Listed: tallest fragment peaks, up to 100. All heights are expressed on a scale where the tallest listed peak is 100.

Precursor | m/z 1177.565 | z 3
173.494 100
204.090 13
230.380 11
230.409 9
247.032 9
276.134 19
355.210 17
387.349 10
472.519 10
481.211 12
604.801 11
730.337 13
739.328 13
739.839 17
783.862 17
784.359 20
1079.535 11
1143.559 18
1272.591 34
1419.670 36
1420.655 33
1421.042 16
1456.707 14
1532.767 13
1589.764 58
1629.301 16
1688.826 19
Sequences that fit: {"FQSSAVM[Oxidation]ALQEASEAYLVGLFEDTNLC[Carboxymethyl]AIHAK": 0.90}
PTMs: oxidation on M7 and carboxymethylation on C27; Chemical formula: C155H240N38O52S2; Monoisotopic mass: 3529.6745 Da; Share of listed intensity explained: 40%; Cleavages seen: 9 of 31; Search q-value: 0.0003; Order taken from the database: F1-Q2, S3-Q10, E11-L17, D23-I29, H30-K32
Peak labels:
- b2, 276.13
- y3, 355.21
- b10, 1079.54
- y10, 1143.56
- y11, 1272.59
- y12, 1419.67
- y13, 1532.77
- y14, 1589.76
- y15, 1688.83

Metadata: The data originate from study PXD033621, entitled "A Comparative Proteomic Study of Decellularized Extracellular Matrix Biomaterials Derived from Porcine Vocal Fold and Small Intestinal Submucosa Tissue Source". Taxon: Sus scrofa. The sample: material: vocal fold; treatment: decellularized. enzyme=trypsin. Measured on Orbitrap Fusion.